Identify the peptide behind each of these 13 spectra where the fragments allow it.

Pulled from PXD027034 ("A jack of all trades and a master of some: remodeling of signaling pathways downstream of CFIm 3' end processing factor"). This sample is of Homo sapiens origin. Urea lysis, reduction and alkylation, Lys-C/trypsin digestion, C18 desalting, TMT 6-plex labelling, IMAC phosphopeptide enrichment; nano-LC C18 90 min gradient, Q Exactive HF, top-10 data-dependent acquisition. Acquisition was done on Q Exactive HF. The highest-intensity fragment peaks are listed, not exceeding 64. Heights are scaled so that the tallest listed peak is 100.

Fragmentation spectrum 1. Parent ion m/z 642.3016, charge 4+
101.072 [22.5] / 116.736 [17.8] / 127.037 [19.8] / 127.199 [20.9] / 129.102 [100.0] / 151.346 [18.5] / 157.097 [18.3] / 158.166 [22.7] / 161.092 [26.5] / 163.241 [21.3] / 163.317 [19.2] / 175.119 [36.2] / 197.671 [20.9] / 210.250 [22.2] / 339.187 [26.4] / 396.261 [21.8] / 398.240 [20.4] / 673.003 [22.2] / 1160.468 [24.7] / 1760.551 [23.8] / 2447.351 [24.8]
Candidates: none found

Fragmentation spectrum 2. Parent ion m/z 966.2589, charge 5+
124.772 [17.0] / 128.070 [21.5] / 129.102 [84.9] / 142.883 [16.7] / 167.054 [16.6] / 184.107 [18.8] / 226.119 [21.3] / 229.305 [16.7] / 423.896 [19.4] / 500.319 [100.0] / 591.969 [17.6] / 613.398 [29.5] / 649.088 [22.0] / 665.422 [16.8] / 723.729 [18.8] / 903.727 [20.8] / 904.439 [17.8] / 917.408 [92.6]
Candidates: unassigned

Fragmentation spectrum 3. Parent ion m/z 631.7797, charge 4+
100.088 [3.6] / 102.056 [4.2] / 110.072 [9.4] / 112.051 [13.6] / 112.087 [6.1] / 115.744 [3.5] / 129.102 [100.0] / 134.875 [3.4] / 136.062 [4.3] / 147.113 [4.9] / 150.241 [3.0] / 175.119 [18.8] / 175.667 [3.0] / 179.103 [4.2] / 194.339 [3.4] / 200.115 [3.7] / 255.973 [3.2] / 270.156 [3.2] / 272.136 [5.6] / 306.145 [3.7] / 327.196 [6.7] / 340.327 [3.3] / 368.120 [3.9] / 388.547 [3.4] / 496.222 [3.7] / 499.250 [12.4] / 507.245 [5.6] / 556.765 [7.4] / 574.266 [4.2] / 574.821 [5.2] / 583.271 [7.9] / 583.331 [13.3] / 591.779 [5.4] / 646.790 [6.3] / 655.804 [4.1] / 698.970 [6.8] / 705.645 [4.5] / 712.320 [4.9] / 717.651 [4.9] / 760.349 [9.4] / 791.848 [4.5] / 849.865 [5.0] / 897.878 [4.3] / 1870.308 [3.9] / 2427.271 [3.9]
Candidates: no confident match

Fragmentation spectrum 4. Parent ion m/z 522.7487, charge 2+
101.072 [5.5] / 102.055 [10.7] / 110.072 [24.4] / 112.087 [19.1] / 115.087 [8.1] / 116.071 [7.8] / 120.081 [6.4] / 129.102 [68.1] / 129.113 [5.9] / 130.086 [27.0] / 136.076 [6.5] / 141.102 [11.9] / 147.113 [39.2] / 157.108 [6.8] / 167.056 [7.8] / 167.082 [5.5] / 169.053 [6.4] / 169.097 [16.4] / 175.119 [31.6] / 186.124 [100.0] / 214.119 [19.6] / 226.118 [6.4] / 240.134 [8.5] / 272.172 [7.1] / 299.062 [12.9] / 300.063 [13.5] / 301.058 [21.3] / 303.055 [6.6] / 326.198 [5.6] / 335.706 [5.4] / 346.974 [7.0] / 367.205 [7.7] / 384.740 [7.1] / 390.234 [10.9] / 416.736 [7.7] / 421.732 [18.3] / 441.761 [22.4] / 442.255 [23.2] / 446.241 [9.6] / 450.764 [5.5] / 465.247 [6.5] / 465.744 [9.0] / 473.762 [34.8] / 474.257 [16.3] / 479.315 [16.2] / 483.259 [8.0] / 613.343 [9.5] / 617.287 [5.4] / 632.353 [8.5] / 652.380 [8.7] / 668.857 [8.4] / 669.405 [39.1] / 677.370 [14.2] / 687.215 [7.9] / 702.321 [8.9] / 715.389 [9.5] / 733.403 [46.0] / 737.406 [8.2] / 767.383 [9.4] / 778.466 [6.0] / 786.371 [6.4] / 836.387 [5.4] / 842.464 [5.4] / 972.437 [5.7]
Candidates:
1. NVTM[Oxidation]RS[Phospho]IK, probability 0.85
2. NVT[Phospho]M[Oxidation]RSIK, probability 0.15
The peaks do not settle the modification site.
Share of listed intensity explained: 44%
Backbone bonds with an ion: 3 of 7
Fragment ions, assuming the first: 147.113 is y1 +K | 465.744 is y7++ | 214.119 is b2 +NV | 129.102 is y1-H2O | 130.086 is y1-NH3 | 632.353 is y5-H3PO4 | 733.403 is y6-H3PO4 | 767.383 is y6-CH4SO | 367.205 is y6-H3PO4++ | 416.736 is y7-H3PO4++ | 186.124 is a2 | 473.762 is prec-H3PO4++ | 112.087 is Imm-R-NH3 | 129.113 is Imm-R | 474.257 is prec-H3PO4++ M+1

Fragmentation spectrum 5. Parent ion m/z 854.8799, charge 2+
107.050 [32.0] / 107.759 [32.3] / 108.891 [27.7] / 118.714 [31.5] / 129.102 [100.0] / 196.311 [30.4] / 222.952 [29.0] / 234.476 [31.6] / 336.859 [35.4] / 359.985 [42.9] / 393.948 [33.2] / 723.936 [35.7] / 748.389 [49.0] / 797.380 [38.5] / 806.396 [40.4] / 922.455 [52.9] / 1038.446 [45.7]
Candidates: unknown

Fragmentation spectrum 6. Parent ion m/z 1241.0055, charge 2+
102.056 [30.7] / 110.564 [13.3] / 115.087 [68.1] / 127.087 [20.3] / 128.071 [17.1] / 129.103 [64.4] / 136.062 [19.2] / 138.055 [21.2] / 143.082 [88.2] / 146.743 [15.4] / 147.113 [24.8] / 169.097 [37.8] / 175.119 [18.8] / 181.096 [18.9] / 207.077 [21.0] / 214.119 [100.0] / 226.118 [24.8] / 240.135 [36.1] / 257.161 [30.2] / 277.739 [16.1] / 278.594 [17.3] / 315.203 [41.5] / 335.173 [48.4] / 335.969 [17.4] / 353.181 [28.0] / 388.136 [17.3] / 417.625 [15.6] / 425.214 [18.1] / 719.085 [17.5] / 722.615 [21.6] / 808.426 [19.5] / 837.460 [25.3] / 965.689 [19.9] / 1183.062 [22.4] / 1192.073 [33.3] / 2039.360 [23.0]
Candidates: no confident match

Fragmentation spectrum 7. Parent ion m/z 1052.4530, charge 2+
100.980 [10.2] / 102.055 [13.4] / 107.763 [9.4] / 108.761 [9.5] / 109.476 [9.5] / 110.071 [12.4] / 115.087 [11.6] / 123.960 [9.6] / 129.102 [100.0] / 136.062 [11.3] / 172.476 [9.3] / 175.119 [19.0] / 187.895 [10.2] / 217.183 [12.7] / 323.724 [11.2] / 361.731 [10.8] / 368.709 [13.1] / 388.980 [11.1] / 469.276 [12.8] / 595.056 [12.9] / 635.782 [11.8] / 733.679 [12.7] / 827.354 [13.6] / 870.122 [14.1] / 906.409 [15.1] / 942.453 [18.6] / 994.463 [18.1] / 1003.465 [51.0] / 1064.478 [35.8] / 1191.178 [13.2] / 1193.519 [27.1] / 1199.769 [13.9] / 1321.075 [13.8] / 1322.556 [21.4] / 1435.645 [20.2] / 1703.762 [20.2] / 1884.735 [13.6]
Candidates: no peptide assigned

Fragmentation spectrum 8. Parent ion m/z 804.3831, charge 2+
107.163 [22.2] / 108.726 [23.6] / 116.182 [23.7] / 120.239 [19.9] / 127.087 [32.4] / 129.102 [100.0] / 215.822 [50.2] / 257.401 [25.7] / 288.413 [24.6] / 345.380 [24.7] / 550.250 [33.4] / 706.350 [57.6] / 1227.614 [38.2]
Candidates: no confident match

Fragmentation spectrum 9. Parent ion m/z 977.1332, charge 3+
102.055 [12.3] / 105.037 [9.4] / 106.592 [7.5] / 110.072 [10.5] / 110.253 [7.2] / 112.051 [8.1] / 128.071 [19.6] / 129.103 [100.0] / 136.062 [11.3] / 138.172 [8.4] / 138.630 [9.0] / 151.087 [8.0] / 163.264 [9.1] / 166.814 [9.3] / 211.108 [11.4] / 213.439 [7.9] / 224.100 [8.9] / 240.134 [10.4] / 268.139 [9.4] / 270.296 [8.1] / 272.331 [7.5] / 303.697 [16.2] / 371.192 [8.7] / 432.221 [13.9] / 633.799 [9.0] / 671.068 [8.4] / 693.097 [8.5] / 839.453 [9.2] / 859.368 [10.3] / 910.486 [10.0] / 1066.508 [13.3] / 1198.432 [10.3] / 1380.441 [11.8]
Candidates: not identified

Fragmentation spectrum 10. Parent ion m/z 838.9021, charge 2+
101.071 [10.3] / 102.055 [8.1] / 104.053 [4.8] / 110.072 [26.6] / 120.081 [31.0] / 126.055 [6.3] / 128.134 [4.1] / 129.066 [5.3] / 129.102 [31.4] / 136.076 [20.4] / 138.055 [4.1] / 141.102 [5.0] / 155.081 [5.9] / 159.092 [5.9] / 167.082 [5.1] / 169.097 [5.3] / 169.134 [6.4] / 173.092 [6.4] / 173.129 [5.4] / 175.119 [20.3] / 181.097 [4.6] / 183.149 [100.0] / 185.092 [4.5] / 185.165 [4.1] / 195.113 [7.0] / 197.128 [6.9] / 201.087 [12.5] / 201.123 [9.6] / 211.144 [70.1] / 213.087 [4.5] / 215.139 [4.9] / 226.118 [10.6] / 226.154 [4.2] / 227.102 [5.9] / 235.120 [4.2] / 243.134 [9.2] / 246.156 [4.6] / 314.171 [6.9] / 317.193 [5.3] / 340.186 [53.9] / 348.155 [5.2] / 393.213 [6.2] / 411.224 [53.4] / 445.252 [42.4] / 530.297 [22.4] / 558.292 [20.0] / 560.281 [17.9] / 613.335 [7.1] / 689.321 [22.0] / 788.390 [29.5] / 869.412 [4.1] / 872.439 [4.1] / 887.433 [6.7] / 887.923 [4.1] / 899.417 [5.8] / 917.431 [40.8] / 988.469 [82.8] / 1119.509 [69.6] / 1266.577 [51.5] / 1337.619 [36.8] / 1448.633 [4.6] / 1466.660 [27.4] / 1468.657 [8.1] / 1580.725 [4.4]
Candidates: no confident match

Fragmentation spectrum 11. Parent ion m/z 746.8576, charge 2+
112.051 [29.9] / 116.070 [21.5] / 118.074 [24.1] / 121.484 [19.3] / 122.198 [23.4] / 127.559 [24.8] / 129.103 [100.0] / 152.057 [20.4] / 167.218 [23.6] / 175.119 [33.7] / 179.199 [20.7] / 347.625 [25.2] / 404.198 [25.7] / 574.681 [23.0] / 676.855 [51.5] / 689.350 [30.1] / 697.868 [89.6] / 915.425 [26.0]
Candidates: unassigned

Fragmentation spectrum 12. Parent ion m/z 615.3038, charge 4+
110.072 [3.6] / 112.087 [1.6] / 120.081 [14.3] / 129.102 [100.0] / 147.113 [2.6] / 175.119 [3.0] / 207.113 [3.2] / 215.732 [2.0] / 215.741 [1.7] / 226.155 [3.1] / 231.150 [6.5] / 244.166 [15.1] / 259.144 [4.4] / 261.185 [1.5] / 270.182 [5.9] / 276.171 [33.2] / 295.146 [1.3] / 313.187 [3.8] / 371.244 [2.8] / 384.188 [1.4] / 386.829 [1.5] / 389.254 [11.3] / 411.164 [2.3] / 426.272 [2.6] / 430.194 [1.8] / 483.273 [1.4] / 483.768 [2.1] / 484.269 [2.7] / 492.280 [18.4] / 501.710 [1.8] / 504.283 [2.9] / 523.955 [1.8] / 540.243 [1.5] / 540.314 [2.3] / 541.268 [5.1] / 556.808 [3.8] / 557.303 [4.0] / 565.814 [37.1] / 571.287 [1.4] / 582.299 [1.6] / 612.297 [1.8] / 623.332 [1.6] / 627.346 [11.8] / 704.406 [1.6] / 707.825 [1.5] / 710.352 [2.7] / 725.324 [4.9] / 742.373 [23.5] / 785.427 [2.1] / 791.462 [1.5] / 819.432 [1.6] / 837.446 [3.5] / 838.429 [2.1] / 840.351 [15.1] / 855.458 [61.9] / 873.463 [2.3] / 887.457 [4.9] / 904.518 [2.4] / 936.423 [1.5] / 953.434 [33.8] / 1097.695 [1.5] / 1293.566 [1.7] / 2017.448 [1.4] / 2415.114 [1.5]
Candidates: no peptide assigned

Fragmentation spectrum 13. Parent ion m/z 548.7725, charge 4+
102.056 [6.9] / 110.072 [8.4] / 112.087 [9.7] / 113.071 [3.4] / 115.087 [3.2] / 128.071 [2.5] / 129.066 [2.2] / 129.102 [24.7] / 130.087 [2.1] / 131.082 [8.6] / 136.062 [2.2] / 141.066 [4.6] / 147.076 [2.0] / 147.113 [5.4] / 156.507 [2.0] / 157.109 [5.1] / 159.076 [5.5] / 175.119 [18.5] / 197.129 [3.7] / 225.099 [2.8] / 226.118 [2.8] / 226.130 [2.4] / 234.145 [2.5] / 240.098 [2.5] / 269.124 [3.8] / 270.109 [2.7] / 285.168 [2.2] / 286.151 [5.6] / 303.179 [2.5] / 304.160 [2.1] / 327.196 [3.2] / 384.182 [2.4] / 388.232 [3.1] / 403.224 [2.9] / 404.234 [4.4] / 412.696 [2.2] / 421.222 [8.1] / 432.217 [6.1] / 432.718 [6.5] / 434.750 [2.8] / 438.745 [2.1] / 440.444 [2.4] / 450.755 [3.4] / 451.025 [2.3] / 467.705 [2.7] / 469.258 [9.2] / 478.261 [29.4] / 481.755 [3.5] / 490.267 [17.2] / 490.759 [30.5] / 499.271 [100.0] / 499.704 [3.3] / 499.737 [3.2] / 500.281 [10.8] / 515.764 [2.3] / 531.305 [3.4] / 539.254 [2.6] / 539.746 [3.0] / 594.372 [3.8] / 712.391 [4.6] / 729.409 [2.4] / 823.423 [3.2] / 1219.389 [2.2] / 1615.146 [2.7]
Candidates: unknown